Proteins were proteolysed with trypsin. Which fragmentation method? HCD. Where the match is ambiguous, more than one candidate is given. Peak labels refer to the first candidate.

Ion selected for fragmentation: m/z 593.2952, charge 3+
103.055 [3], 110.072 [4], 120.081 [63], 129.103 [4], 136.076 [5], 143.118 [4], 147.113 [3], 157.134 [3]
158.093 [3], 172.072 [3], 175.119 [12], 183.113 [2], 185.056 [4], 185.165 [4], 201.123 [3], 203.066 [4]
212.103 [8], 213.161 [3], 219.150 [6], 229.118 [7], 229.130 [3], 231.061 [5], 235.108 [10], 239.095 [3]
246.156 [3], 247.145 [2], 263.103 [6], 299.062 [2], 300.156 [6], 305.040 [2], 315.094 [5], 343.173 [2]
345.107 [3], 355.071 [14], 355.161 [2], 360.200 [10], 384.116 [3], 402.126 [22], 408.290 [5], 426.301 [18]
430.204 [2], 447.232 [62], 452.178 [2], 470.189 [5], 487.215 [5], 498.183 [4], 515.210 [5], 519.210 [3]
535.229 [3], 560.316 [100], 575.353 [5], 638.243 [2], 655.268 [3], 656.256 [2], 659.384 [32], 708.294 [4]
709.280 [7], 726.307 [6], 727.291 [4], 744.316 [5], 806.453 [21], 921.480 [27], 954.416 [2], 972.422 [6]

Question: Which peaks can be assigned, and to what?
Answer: 120.08 [imm(F)], 158.09 [y(1)-NH3], 172.07 [int NG], 175.12 [y(1)], 183.11 [int LS-H2O], 185.17 [int VL-CO], 201.12 [int LS], 203.07 [a(2)], 213.16 [int VL], 219.15 [int FV-CO], 229.12 [int ID], 229.13 [y(2)-NH3], 231.06 [b(2)], 235.11 [int DF-CO], 246.16 [y(2)], 247.15 [int FV], 263.10 [int DF], 300.16 [int AID], 343.17 [y(3)-NH3], 345.11 [b(3)], 360.20 [y(3)], 384.12 [b(4)-H2O], 402.13 [b(4)], 430.20 [y(4)-NH3], 447.23 [y(4)], 487.22 [a(5)], 498.18 [b(5)-NH3], 515.21 [b(5)], 560.32 [y(5)], 655.27 [b(7)-H2O], 656.26 [b(7)-NH3], 659.38 [y(6)], 726.31 [b(8)-H2O], 727.29 [b(8)-NH3], 744.32 [b(8)], 806.45 [y(7)], 921.48 [y(8)], 954.42 [b(10)-H2O], 972.42 [b(10)]

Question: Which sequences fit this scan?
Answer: DDNGIGTAIDFVLSNAR [almost certain]